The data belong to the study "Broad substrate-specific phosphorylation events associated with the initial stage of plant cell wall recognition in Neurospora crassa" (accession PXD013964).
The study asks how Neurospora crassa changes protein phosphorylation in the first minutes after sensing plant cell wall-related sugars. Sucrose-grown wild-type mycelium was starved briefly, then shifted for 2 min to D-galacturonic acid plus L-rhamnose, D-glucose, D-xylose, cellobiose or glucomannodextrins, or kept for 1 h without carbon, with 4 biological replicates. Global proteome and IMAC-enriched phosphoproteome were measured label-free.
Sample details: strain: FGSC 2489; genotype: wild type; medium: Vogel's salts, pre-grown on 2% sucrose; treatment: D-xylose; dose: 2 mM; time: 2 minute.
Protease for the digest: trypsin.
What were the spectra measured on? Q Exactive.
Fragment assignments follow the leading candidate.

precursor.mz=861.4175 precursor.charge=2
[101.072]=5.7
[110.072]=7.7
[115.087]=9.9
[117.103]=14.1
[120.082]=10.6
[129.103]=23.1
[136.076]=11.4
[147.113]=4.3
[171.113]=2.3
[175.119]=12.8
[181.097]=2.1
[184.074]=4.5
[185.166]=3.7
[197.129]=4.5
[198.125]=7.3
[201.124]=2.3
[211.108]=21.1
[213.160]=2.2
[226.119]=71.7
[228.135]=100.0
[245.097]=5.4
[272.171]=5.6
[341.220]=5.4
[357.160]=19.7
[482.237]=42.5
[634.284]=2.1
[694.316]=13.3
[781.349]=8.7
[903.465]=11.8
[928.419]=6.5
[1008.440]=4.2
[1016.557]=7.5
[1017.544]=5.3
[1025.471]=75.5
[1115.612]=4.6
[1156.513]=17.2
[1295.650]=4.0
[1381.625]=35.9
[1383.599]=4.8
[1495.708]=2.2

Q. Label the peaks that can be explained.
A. 175.119 y1; 482.237 y4; 694.316 y6; 781.349 y7; 928.419 y8; 1025.471 y9; 1156.513 y10; 1381.625 y12; 228.135 b2; 341.220 b3; 1008.440 y9-NH3; 211.108 b2-NH3; 198.125 PQ-CO internal; 226.119 PQ internal; 357.160 PQM internal; 101.072 imm(Q); 120.082 imm(F); 136.076 imm(Y)

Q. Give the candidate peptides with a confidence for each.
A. VQIPQMPFSPDGSYR (confidence 99%)